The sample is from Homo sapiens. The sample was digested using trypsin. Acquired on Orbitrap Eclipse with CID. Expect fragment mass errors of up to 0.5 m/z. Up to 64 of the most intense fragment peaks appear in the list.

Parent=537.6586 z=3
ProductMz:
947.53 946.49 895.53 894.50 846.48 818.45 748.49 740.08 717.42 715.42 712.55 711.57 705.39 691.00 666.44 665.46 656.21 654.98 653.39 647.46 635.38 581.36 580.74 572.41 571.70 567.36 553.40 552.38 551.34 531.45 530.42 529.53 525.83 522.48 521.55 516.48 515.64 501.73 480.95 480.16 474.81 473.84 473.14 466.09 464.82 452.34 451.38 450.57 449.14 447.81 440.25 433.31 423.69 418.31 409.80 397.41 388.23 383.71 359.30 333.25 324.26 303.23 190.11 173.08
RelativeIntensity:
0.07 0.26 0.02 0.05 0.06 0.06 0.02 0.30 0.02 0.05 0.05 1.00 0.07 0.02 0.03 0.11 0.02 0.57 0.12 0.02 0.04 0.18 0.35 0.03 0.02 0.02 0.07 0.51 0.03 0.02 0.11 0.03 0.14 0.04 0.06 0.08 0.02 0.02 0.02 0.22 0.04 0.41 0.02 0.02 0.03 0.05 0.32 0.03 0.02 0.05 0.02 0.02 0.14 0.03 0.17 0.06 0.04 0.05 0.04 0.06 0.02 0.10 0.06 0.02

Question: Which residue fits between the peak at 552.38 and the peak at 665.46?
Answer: The match is leucine or isoleucine (L/I): gap 113.08, residue mass 113.08.

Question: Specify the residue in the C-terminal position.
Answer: Lysine, written K.

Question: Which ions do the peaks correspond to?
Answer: 451.38 y1 +K[TMTpro] | 552.38 y2 +T | 665.46 y3 +I | 333.25 y3++ | 383.71 y4++ +T | 423.69 b5++ | 946.49 b6 +T | 473.84 b6++ | 530.42 b7++ +I | 580.74 b8++ +T | 433.31 y1-H2O | 748.49 y4-H2O | 452.34 y1 isotope | 553.40 y2 isotope | 666.44 y3 isotope | 947.53 b6 isotope

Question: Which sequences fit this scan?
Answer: [TMTpro]-NPEVTTITK[TMTpro]
Certainty: very strong
Runners-up: -

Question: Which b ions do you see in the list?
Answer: b5, b6, b7 and b8.

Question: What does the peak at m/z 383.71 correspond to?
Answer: mz=383.71; ion=y4++; description=the last 4 residues (TITK), charge 2+